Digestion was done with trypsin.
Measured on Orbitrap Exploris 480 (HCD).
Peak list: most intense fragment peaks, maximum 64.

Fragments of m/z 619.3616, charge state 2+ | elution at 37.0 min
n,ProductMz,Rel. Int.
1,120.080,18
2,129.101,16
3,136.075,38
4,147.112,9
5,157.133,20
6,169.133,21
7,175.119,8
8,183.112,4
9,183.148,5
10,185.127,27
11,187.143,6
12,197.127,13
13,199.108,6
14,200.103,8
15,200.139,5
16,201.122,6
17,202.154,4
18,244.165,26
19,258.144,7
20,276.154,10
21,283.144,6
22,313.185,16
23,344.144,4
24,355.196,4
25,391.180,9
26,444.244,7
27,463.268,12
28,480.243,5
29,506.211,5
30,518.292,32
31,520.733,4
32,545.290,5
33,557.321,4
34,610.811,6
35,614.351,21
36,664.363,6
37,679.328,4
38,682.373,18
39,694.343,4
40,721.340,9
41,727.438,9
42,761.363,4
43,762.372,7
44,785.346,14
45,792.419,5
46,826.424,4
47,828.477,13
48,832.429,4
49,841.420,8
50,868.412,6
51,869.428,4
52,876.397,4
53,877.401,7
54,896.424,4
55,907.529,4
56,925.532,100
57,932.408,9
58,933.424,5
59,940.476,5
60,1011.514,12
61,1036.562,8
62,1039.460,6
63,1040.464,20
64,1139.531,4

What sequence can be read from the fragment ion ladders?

In neutral form, the 2+ precursor at m/z 619.3616 has a mass of 1236.709 Da.

Stepping through the y ions from the C-terminus, beginning from water plus a proton (19.018):
y1 147.112: +128.094 = K
y2 244.165: +97.053 = P
y4 444.244: +200.079 = perhaps A + E (order unknown)
y5 557.321: +113.077 = L/I
y6 614.351: +57.030 = G
y7 727.438: +113.087 = L/I
y8 828.477: +101.039 = T
y9 925.532: +97.055 = P
The last y ion falls 312.18 short of MH+, which corresponds to perhaps R + R

b ladder from the N-terminus, baseline proton = 1.007:
b2 185.127: +184.120 = perhaps A + L/I (order unknown)
b3 313.185: +128.058 = Q

So far the sequence reads [184.120]QPTLGL[200.079]PK, with masses in place of the unread parts. L stands for leucine or isoleucine, which have the same mass.

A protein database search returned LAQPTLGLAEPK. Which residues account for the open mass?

LA accounts for the 184.120 gap (calc. 184.121).
AE accounts for the 200.079 gap (calc. 200.080).
Its calculated mass is 1236.708 Da, and the precursor gives 1236.709.

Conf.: 99%
Fragment matches: 129.101 = y1-H2O | 147.112 = y1 | 157.133 = a2 | 185.127 = b2 | 199.108 = int PT | 200.103 = int AQ | 244.165 = y2 | 313.185 = b3 | 355.196 = y3-H2O | 444.244 = y4 | 463.268 = y9++ | 518.292 = y10-H2O++ | 557.321 = y5 | 614.351 = y6 | 664.363 = b7-NH3 | 727.438 = y7 | 828.477 = y8 | 907.529 = y9-H2O | 925.532 = y9 | 1036.562 = y10-NH3